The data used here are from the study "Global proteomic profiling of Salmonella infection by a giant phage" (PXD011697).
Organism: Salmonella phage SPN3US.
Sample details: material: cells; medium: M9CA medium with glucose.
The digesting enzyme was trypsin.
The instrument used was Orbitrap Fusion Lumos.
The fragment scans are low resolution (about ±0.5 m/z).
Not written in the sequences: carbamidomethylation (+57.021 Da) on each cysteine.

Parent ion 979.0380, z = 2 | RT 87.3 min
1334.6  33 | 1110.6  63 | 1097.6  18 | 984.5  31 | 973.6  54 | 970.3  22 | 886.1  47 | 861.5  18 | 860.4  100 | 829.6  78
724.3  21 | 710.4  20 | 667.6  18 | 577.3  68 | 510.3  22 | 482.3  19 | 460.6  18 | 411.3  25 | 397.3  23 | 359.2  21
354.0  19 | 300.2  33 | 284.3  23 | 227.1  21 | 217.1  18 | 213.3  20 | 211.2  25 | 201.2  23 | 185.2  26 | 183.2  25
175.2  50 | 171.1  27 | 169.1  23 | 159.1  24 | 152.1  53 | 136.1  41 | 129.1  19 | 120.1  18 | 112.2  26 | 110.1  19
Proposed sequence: ADLPLLSHHLPADFAALR
How sure: almost certain, 99%
Runners-up: none
Formula: C90H141N25O24 | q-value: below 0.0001 | Precursor neutral mass: 1956.061 Da | Order taken from the database: A1-D2, P11-D13, F14-A15, A16-L17
Fragment ions:
1334.6  33 "y12" | 1110.6  63 "y10" | 1097.6  18 "b10" | 984.5  31 "b9" | 973.6  54 "y9" | 970.3  22 "p-H2O++" | 886.1  47 "y16++" | 861.5  18 "y8 isotope" | 860.4  100 "y8" | 829.6  78 "y15++ or b8-H2O"
724.3  21 "n/a" | 710.4  20 "b7" | 667.6  18 "n/a" | 577.3  68 "y5" | 510.3  22 "b5" | 482.3  19 "a5" | 460.6  18 "n/a" | 411.3  25 "n/a" | 397.3  23 "b4" | 359.2  21 "y3"
354.0  19 "n/a" | 300.2  33 "b3" | 284.3  23 "n/a" | 227.1  21 "n/a" | 217.1  18 "n/a" | 213.3  20 "n/a" | 211.2  25 "n/a" | 201.2  23 "n/a" | 185.2  26 "n/a" | 183.2  25 "n/a"
175.2  50 "y1" | 171.1  27 "n/a" | 169.1  23 "b2-H2O" | 159.1  24 "a2" | 152.1  53 "n/a" | 136.1  41 "n/a" | 129.1  19 "n/a" | 120.1  18 "imm(F)" | 112.2  26 "n/a" | 110.1  19 "imm(H)"